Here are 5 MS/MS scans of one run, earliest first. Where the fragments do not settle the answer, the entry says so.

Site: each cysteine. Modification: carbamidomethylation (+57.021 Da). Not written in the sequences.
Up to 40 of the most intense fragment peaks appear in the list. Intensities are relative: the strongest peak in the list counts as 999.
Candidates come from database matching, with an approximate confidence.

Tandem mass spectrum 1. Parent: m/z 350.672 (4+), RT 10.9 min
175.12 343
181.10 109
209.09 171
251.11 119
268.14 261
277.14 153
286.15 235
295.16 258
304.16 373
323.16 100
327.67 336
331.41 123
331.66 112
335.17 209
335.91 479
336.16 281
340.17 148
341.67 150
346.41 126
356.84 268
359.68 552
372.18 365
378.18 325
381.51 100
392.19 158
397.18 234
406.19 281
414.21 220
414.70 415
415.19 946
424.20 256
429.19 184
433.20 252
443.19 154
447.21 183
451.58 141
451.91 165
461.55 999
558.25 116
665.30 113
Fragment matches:
* 175.12 = y1
* 251.11 = b2-NH3
* 268.14 = b2
* 277.14 = b4^2+
* 286.15 = y2-H2O
* 295.16 = y4^2+
* 304.16 = y2
* 323.16 = b7^3+
* 335.17 = y7^3+
* 341.67 = b5^2+
* 346.41 = parent-NH3^4+
* 359.68 = y5^2+
* 378.18 = y8^3+
* 397.18 = b3
* 406.19 = b6^2+
* 415.19 = y3-H2O
* 424.20 = y6^2+
* 433.20 = y3
* 558.25 = y8-NH3^2+
* 665.30 = b5-NH3
Best match: [Gln->pyro-Glu]-QREREEREER, near certain, 99%
Monoisotopic mass: 1398.6600 Da | Source protein: UBX domain-containing protein 1 (UBXN1, Q04323) | Protein's organism: Homo sapiens | Measured neutral mass: 1398.659 Da

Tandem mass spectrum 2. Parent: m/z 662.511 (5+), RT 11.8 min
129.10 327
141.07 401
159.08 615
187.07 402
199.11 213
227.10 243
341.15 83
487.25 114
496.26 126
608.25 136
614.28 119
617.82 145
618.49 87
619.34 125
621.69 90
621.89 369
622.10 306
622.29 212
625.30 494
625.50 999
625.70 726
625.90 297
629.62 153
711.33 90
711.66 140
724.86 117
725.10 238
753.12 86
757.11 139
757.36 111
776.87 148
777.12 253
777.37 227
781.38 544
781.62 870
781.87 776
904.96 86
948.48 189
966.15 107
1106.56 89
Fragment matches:
* 129.10 = y1-H2O
* 159.08 = a2
* 187.07 = b2
* 487.25 = y8-H2O^2+
* 496.26 = y8^2+
* 617.82 = y10^2+
* 619.34 = y5
* 625.30 = y26^5+
* 625.50 = y26^5+ M+1
* 625.70 = y26^5+ M+2
* 625.90 = y26^5+ M+3
Best match: GEPENEEKEENKSSEETKKDEKDQSKEK, toss-up, 60% / other, toss-up, 40%
Measured neutral mass: 3307.519 Da

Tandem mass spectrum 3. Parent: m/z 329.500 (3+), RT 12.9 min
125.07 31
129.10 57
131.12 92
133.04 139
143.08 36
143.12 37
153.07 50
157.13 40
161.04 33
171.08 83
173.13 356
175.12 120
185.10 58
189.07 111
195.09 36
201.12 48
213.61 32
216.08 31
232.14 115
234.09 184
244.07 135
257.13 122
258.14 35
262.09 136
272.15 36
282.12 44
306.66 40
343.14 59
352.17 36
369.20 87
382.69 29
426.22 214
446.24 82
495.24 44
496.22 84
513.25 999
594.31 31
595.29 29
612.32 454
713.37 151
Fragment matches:
* 133.04 = Imm-C(cam)
* 173.13 = internal-TV-CO
* 175.12 = y1
* 185.10 = y3^2+
* 195.09 = internal-GH
* 201.12 = internal-TV
* 213.61 = y4^2+
* 232.14 = y2
* 234.09 = internal-CT-CO
* 244.07 = internal-CT-H2O
* 257.13 = y5^2+
* 262.09 = internal-CT
* 282.12 = internal-SGH
* 306.66 = y6^2+
* 352.17 = y3-NH3
* 369.20 = y3
* 426.22 = y4
* 495.24 = y5-H2O
* 496.22 = y5-NH3
* 513.25 = y5
* 594.31 = y6-H2O
* 595.29 = y6-NH3
* 612.32 = y6
* 713.37 = y7
Best match: ICTVSGHGR, near certain, 99%
Monoisotopic mass: 985.4763 Da | Source protein: Obscurin-like protein 1 (OBSL1, O75147) | Protein's organism: Homo sapiens | Measured neutral mass: 985.478 Da

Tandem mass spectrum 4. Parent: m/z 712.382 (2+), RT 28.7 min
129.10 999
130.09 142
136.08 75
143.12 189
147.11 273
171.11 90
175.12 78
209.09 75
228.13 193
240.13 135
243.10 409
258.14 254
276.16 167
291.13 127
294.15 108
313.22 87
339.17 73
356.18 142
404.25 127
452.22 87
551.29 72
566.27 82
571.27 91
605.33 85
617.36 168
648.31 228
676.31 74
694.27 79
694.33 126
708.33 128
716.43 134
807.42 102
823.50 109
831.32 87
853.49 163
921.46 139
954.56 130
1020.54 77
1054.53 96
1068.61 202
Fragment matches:
* 129.10 = y1-H2O
* 130.09 = y1-NH3
* 147.11 = y1
* 243.10 = b2
* 258.14 = y2-H2O
* 276.16 = y2
* 356.18 = b3
* 404.25 = y3
* 452.22 = b8-H2O^2+
* 571.27 = b5
* 617.36 = y5
* 708.33 = b6
* 716.43 = y6
* 853.49 = y7
Best match: [Acetyl]-AELNTHVNVKEK, near certain, 99%
Monoisotopic mass: 1422.7467 Da | Source protein: SPATS2-like protein (SPATS2L, Q9NUQ6) | Protein's organism: Homo sapiens | Measured neutral mass: 1422.749 Da

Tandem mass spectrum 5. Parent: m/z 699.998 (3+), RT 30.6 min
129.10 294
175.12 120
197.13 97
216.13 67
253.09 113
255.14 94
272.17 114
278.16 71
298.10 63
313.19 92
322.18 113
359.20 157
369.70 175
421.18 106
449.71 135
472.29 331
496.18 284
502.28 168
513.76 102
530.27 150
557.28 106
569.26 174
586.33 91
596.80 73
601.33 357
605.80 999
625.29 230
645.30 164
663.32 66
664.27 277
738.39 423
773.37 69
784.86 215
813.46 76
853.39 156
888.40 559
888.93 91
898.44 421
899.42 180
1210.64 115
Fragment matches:
* 175.12 = y1
* 197.13 = a2
* 216.13 = internal-SK
* 253.09 = internal-HD
* 255.14 = y2-NH3
* 272.17 = y2
* 298.10 = internal-CH
* 313.19 = internal-PSK
* 322.18 = b3
* 359.20 = y3
* 369.70 = y6^2+
* 421.18 = internal-PAHD
* 449.71 = y7^2+
* 472.29 = y4
* 496.18 = internal-HDQD
* 502.28 = a5
* 513.76 = y8^2+
* 530.27 = b5
* 557.28 = y9^2+
* 596.80 = y10-H2O^2+
* 601.33 = y5
* 605.80 = y10^2+
* 625.29 = y16^3+
* 645.30 = b6
* 663.32 = y11^2+
* 664.27 = internal-PAHDQD
* 738.39 = y6
* 784.86 = y13^2+
* 853.39 = y14^2+
Best match: [Gln->pyro-Glu]-QLPAHDQDPSKCHELSPR, near certain, 99%
Monoisotopic mass: 2096.9698 Da | Source protein: Testin (TES, Q9UGI8) | Protein's organism: Homo sapiens | Measured neutral mass: 2096.972 Da

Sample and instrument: Sample: Homo sapiens. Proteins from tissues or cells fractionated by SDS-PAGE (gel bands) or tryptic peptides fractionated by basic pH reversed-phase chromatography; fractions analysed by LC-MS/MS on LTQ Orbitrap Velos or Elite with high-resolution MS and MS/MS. The sample: clinical group: histologically normal; time: fetal; material: gut; extract: basic reversed-phase peptide fractionation; method: basic reversed-phase fractionation, LTQ Orbitrap Elite; fraction: 18. The sample was digested using trypsin. Tandem mass spectra were obtained by HCD.